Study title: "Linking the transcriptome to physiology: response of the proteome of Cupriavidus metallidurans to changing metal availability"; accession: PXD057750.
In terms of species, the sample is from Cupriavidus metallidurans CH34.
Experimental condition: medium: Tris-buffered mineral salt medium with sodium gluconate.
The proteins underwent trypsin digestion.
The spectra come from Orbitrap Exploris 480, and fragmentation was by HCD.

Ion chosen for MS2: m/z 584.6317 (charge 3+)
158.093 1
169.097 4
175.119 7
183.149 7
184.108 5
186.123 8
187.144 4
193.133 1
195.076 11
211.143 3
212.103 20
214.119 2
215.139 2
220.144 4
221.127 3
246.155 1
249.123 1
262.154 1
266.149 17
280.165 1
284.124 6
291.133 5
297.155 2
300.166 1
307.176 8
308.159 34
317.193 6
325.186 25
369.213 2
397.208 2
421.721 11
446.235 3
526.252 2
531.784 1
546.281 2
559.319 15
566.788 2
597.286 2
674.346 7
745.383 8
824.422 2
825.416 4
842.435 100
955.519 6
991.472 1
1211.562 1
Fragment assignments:
- y10, 991.472
- y12 +GY, 1211.562
- b2 +NV, 214.119
- y12-H2O++, 597.286
- b3-H2O, 297.155
- a2, 186.123
Putative peptide: NVTIIGYGSQGHAHALN
Confidence in the match: 60%
Other possibilities: something else [40%]
Neutral mass: 1750.873 Da